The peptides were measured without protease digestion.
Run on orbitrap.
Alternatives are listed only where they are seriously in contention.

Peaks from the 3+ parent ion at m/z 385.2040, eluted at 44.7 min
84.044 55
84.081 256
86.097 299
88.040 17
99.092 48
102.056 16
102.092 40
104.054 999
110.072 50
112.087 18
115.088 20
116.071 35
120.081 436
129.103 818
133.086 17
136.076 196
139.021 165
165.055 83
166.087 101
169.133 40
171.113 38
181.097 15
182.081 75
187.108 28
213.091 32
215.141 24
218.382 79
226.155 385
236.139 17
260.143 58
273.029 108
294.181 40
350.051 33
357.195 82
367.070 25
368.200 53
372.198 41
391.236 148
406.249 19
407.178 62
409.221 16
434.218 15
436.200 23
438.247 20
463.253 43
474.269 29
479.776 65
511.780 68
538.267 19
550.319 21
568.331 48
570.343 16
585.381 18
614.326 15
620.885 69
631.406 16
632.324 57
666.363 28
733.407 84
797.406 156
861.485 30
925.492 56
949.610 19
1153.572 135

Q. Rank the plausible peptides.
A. MPKMKM[Oxidation]PKF
Conf.: 0.98

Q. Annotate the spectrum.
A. {"y1+": 166.087, "y2+": 294.181, "y3+": 391.236, "y4+": 538.267, "y5+": 666.363, "y6+": 797.406, "y7+": 925.492, "y7++": 463.253, "y8++": 511.780, "b3+": 357.195, "y4-CH4SO+": 474.269, "y6-CH4SO+": 733.407, "MKM[Oxidation] internal": 407.178, "PKMKM[Oxidation] internal": 632.324, "Imm-K-NH3": 84.081, "Imm-M": 104.054, "Imm-F": 120.081}

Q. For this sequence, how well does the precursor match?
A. The m/z calculates to 385.2025, so the error is +3.8 ppm.

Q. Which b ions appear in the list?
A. b3.